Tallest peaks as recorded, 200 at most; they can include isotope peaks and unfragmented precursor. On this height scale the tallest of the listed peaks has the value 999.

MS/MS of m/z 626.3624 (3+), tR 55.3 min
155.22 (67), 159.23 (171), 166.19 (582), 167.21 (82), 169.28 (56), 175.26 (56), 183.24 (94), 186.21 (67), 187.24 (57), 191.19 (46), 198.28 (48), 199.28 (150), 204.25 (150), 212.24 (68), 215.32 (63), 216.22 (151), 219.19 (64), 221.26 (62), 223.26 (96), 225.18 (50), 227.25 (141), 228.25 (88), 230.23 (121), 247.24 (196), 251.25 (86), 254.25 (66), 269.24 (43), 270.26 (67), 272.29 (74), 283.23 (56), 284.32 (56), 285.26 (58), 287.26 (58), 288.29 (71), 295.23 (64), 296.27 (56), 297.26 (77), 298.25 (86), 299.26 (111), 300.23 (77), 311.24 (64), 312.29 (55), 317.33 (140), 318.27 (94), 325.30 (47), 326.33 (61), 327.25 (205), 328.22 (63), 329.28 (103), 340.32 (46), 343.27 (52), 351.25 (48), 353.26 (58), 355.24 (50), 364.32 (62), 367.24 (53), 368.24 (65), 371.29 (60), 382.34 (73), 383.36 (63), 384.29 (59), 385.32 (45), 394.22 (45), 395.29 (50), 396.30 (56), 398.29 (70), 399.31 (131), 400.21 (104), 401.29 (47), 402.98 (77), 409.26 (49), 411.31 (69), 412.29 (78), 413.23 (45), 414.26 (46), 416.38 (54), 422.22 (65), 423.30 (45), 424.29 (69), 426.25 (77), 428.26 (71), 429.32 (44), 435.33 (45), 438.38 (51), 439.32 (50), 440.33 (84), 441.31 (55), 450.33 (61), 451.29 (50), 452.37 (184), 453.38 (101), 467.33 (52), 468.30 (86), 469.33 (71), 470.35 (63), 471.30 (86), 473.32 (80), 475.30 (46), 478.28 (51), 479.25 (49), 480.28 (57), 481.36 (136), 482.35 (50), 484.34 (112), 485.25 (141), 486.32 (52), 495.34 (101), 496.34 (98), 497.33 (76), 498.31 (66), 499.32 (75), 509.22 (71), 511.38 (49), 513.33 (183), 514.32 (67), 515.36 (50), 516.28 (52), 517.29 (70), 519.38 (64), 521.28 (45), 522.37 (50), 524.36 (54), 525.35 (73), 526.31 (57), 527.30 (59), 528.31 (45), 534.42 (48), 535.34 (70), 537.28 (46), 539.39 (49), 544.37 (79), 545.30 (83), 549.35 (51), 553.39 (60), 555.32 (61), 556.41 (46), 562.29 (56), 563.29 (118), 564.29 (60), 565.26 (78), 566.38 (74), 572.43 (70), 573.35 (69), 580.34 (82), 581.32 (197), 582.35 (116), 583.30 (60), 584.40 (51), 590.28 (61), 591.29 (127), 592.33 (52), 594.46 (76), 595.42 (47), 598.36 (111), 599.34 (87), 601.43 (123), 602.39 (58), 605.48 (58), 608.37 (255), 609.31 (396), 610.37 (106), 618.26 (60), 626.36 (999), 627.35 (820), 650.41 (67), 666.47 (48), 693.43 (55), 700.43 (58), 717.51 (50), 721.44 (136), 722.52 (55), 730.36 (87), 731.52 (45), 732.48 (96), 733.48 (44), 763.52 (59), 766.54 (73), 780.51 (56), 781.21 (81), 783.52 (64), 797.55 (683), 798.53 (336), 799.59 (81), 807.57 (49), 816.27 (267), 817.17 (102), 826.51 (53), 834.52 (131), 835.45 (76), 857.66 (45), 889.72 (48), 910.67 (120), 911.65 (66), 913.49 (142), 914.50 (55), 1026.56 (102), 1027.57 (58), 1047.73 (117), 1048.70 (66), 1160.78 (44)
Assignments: 797.55 (y9), 798.53 (y9 isotope), 816.27 (y17^2), 247.24 (b2), 204.25 (y2), 317.33 (y3), 399.31 (y9^2 or y4-17), 601.43 (y7), 910.67 (y10), 1047.73 (y11), 484.34 (b9^2), 473.32 (y5), 544.37 (y6), 911.65 (y10 isotope), 1048.70 (y11 isotope), 602.39 (y7 isotope), 416.38 (y4), 717.51 (b7), 889.72 (y18^2), 1160.78 (y12)
Candidates, best first:
* VM[Oxidation]ATGQLLHIPVGAGVLGK [99%]
Modifications: oxidation on M2 | Chemical formula: C84H145N23O23S | Monoisotopic mass: 1876.0604 Da | Precursor error: +2.6 ppm | Bond coverage: 12 of 18 | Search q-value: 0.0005 | Protein match: ATP synthase subunit alpha, mitochondrial (Tb427.07.7420, Q9GS23) | Position in protein: 120-138

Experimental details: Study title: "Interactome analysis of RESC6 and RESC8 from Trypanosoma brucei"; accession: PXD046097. Source species: Trypanosoma brucei. The sample: strain: procyclic form 29-13; material: mitochondrial extract; extract: streptavidin pulldown of biotinylated proteins; genotype: RESC6-TurboID, RESC14 RNAi. Peptides were generated by digestion with trypsin. Fragmentation by HCD; spectra measured on Orbitrap Fusion Lumos. Low-resolution MS/MS; allow 0.5 m/z on fragment masses.